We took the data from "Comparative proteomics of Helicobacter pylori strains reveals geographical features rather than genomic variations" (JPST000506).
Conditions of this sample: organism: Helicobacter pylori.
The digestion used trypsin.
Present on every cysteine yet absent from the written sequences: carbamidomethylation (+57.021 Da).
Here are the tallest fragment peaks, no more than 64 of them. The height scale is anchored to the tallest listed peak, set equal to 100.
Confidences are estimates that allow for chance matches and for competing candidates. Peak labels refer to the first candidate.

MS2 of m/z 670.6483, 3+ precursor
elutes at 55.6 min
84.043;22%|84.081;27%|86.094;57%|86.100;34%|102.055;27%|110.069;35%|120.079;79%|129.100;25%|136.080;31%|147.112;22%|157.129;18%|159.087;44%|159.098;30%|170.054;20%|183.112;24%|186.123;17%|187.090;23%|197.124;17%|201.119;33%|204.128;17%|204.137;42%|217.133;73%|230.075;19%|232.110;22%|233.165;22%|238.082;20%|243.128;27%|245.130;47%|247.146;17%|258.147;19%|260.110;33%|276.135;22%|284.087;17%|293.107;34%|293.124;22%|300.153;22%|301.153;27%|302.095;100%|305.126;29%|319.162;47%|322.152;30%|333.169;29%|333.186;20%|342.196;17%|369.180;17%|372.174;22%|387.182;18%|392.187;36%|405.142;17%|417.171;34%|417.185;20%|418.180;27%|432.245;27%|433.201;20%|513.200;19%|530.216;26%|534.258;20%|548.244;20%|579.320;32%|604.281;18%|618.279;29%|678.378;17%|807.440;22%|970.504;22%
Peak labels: y1 +K 147.11, y2 +G 204.14, y3 +D 319.16, y5 +ND 548.24, b3 +N[Deamidated]GE 302.10, y1-H2O 129.10, y2-H2O 186.12, y3-H2O 301.15, y4-NH3 417.17, y5-H2O 530.22, b3-H2O 284.09, internal-VSA 258.15, internal-GEL 300.15, E-H2O immonium 84.04, K-NH3 immonium 84.08, L/I immonium 86.09, E immonium 102.06, F immonium 120.08
Likeliest peptide: N[Deamidated]GELFQVPFGDVSANDDGK (confidence 65%) or other (confidence 35%)
Precursor neutral mass: 2008.923 Da